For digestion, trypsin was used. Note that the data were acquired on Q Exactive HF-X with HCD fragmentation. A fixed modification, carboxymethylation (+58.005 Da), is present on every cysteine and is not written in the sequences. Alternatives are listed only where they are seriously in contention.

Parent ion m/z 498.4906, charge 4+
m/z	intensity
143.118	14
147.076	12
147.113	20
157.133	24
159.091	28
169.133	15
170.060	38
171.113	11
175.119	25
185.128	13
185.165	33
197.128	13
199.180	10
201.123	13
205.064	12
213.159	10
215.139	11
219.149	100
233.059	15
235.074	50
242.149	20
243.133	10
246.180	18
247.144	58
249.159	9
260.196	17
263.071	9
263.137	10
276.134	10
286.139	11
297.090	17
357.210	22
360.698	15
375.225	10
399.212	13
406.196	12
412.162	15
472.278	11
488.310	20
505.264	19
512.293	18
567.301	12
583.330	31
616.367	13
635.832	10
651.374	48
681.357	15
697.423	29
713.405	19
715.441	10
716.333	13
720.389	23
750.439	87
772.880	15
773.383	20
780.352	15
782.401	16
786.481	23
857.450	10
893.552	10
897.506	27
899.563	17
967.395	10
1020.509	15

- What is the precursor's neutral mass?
  Using (m/z − 1.00728) × 4, the mass is 1989.933 Da.

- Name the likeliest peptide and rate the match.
  TCAILCHIYHHALHSR, 99%

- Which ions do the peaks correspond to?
  175.119,y1+
399.212,y3+
512.293,y4+
583.330,y5+
720.389,y6+
360.698,y6++
857.450,y7+
1020.509,y8+
567.301,y9++
635.832,y10++
716.333,y11++
772.880,y12++
263.071,b2+
235.074,a2+
773.383,y12++ isotope

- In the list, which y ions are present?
  y1, y3, y4, y5, y6, y7, y8, y9, y10, y11 and y12.

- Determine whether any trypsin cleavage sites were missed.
  The peptide contains none.

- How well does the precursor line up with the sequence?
  theoretical_mz=498.4898; error=+1.6 ppm.